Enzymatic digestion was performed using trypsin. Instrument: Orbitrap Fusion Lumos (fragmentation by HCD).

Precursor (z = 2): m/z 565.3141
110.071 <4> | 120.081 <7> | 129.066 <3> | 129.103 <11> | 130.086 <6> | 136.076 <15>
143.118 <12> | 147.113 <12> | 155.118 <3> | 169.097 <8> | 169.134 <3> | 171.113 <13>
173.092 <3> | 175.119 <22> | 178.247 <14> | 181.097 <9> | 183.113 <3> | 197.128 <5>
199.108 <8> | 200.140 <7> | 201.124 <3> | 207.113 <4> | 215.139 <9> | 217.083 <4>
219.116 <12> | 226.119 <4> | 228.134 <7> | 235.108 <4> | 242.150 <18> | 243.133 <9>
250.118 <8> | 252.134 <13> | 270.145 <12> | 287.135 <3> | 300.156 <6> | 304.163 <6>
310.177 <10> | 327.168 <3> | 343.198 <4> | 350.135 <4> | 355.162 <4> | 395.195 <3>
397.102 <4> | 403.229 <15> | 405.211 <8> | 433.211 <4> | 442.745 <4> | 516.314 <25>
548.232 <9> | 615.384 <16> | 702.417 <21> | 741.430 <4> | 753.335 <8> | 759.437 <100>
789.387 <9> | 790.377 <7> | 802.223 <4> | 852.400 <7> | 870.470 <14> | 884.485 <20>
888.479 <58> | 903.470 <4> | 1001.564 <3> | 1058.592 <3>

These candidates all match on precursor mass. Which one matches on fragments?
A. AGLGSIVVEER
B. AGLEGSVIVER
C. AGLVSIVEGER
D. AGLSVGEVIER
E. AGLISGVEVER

B, namely AGLEGSVIVER. Matching the b and y ions to the spectrum gives 8 for A, 12 for B, 7 for C, 8 for D and 8 for E.

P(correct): 99%
Explained peaks: b2 129.07, int. GL-CO 143.12, int. GL 171.11, y1 175.12, int. LE-CO 215.14, b3 242.15, int. LE 243.13, y2-NH3 287.14, int. GLE 300.16, y2 304.16, y6-NH3^2 343.20, y3 403.23, y4 516.31, y5 615.38, y6 702.42, y7-H2O 741.43, y7 759.44, y8-H2O 870.47, y8 888.48, y9 1001.56, y10 1058.59